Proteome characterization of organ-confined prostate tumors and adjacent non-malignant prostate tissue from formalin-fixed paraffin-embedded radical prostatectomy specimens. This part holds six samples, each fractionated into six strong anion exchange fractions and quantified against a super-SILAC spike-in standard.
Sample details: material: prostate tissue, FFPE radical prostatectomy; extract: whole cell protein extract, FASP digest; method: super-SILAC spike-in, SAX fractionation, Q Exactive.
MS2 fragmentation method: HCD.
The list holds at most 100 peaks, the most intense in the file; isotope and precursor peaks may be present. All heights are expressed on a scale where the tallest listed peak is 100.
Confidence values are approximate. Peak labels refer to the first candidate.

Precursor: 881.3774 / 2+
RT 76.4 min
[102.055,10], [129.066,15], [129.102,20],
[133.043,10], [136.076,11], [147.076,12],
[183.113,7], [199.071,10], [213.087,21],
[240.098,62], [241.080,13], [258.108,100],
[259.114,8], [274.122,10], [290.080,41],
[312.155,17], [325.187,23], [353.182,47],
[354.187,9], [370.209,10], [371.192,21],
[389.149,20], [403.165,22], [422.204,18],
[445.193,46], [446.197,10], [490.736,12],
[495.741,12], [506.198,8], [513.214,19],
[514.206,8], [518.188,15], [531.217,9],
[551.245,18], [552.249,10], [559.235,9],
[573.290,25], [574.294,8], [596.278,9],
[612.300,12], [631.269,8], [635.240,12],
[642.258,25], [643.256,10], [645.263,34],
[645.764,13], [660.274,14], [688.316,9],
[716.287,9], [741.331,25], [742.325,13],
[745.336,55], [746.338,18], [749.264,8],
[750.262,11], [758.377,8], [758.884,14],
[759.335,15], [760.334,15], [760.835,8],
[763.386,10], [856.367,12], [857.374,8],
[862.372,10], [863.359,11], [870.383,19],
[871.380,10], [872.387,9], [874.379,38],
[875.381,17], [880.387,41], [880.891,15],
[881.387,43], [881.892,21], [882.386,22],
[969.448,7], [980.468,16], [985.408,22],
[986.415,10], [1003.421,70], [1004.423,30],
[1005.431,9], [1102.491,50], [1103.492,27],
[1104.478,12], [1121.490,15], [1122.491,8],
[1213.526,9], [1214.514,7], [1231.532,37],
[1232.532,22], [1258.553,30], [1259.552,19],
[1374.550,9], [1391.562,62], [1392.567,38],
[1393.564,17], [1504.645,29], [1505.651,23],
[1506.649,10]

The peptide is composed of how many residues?
The peptide has 15 residues.

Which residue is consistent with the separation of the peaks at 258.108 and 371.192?
The gap equals 113.084 and corresponds to leucine or isoleucine (L/I), which has a residue mass of 113.084.

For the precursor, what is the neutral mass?
It is 1760.740 Da, since (m/z − 1.00728) × 2 gives that value.

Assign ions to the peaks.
[(445.193, "y4+"), (573.290, "y5+"), (688.316, "y6+"), (745.336, "y7+"), (874.379, "y8+"), (1003.421, "y9+"), (1102.491, "y10+"), (1231.532, "y11+"), (1391.562, "y12+"), (1504.645, "y13+"), (258.108, "b2+"), (371.192, "b3+"), (531.217, "b4+"), (759.335, "b6+"), (856.367, "y8-H2O+"), (985.408, "y9-H2O+"), (1213.526, "y11-H2O+"), (1214.514, "y11-NH3+"), (240.098, "b2-H2O+"), (241.080, "b2-NH3+"), (353.182, "b3-H2O+"), (513.214, "b4-H2O+"), (642.258, "b5-H2O+"), (102.055, "a1+"), (213.087, "int PD"), (274.122, "int IC[Carbamidomethyl]"), (290.080, "int C[Carbamidomethyl]E"), (312.155, "int PDV"), (389.149, "int C[Carbamidomethyl]EV"), (403.165, "int IC[Carbamidomethyl]E"), (518.188, "int C[Carbamidomethyl]EVE"), (133.043, "C(cam) immonium"), (259.114, "b2+ isotope"), (354.187, "b3-H2O+ isotope"), (446.197, "y4+ isotope"), (574.294, "y5+ isotope"), (643.256, "b5-H2O+ isotope"), (746.338, "y7+ isotope"), (857.374, "y8-H2O+ isotope"), (875.381, "y8+ isotope"), (986.415, "y9-H2O+ isotope"), (1004.423, "y9+ isotope"), (1005.431, "y9+ 2nd isotope"), (1103.492, "y10+ isotope"), (1232.532, "y11+ isotope"), (1392.567, "y12+ isotope"), (1393.564, "y12+ 2nd isotope"), (1505.651, "y13+ isotope"), (1506.649, "y13+ 2nd isotope")]

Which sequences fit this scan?
EQIC[Carbamidomethyl]EVEEGDKPDVD - 0.99

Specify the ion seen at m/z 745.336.
At m/z 745.336 the ion is y7+, which denotes the last 7 residues (GDKPDVD), charge 1+.

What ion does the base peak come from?
The signal at m/z 258.108 is annotated b2+: the first 2 residues (EQ), charge 1+.